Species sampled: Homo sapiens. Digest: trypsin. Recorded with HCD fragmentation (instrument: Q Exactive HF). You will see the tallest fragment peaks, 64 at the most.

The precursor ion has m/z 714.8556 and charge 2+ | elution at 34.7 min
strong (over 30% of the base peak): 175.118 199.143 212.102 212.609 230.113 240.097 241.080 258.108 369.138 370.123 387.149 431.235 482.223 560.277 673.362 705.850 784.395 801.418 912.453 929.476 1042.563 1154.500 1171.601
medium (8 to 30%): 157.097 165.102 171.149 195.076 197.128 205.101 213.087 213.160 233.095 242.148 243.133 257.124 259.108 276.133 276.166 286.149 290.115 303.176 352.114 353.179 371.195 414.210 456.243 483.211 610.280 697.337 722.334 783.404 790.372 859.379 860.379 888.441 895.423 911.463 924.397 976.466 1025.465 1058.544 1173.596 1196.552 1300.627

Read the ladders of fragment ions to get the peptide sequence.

With a charge of 2+, the precursor at m/z 714.8556 amounts to 1427.697 Da as a neutral molecule.

Take water plus a proton (19.018) as the start and read the y series from the C-terminus:
y1 175.118: +156.100 = R
y2 303.176: +128.058 = Q
y3 431.235: +128.059 = Q
y4 560.277: +129.042 = E
y5 673.362: +113.085 = L/I
y6 801.418: +128.056 = Q
y7 929.476: +128.058 = Q
y8 1042.563: +113.087 = L/I
y9 1171.601: +129.038 = E
Whole peptide (MH+) minus the last y ion: 257.10 = a gap that fits A + W, or E + Q (order open)

We read the b series from the N-terminus, starting from a proton (1.007):
b2 258.108: +257.101 = a gap that fits A + W, or E + Q (order open)
b3 387.149: +129.041 = E

Together the steps give [gap 257.101]ELQQLEQQR, with each open stretch written as its mass. Mass does not tell L from I, so L stands for either.

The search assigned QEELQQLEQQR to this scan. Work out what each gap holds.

- QE: calculated 257.101, observed 257.101
Calculated mass 1427.700 Da; observed 1427.697 Da.

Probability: 0.99
Peaks accounted for: 175.12 [y1] | 230.11 [a2] | 240.10 [b2-H2O] | 241.08 [b2-NH3] | 242.15 [LQ internal] | 243.13 [EL internal] | 257.12 [QQ internal] | 258.11 [b2] | 286.15 [y2-NH3] | 303.18 [y2] | 369.14 [b3-H2O] | 370.12 [b3-NH3] | 387.15 [b3] | 414.21 [y3-NH3] | 431.24 [y3] | 482.22 [b4-H2O] | 483.21 [b4-NH3] | 560.28 [y4] | 610.28 [b5-H2O] | 673.36 [y5] | 705.85 [p-H2O++] | 783.40 [y6-H2O] | 784.40 [y6-NH3] | 801.42 [y6] | 911.46 [y7-H2O] | 912.45 [y7-NH3] | 929.48 [y7] | 1042.56 [y8] | 1171.60 [y9]